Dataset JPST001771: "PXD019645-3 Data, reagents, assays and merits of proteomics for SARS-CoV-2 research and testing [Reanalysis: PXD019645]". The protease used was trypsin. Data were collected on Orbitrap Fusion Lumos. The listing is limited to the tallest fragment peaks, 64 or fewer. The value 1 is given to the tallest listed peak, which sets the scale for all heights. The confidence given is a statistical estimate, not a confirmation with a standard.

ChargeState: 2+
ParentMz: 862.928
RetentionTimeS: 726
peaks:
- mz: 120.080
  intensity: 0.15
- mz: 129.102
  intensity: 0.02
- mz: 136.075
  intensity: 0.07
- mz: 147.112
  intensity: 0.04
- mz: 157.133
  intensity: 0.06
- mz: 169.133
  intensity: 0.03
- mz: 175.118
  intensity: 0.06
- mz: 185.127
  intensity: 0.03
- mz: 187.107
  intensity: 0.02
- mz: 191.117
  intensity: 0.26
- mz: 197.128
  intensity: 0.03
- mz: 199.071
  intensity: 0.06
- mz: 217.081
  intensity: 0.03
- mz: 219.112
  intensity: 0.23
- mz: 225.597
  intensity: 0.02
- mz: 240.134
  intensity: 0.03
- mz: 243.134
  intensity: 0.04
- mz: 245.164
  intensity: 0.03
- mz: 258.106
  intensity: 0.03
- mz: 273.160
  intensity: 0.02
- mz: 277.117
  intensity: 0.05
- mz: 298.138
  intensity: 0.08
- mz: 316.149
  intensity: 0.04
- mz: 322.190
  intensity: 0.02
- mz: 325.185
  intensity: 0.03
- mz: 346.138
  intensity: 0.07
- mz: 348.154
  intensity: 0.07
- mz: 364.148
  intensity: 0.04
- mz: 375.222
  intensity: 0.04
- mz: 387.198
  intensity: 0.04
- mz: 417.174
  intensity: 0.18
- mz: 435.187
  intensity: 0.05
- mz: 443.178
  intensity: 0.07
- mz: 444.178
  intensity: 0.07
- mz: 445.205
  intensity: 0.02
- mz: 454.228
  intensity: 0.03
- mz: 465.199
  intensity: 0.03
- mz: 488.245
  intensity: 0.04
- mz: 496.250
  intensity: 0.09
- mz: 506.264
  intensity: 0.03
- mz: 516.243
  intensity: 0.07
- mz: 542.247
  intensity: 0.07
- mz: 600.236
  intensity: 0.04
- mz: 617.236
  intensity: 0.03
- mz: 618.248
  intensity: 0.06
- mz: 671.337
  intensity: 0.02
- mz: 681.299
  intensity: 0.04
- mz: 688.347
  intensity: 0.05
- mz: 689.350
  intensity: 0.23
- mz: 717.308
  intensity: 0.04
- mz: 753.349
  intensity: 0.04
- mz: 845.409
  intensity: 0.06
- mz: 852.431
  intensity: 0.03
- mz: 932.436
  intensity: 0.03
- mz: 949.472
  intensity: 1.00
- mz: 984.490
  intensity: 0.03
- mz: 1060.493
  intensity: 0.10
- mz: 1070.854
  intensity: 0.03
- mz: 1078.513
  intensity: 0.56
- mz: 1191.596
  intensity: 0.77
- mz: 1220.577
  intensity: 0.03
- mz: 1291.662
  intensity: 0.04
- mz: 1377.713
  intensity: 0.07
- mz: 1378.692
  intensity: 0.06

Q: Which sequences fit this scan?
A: AFESVIEPVQESSFR
Probability: 0.99

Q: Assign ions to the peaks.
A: 120.080 Imm-F, 169.133 int PV-CO, 175.118 y1, 187.107 int SV, 191.117 a2, 197.128 int PV, 199.071 int ES-H2O, 217.081 int ES, 219.112 b2, 243.134 int IE, 258.106 int QE, 277.117 int FE, 298.138 int ESV-H2O, 316.149 int ESV, 322.190 y2, 325.185 int PVQ, 346.138 int FES-H2O, 348.154 b3, 364.148 int FES, 417.174 b4-H2O, 435.187 b4, 454.228 int EPVQ, 496.250 y4, 516.243 b5-H2O, 689.350 y12(2+), 753.349 y6, 932.436 y8-NH3, 949.472 y8, 1060.493 y9-H2O, 1078.513 y9, 1191.596 y10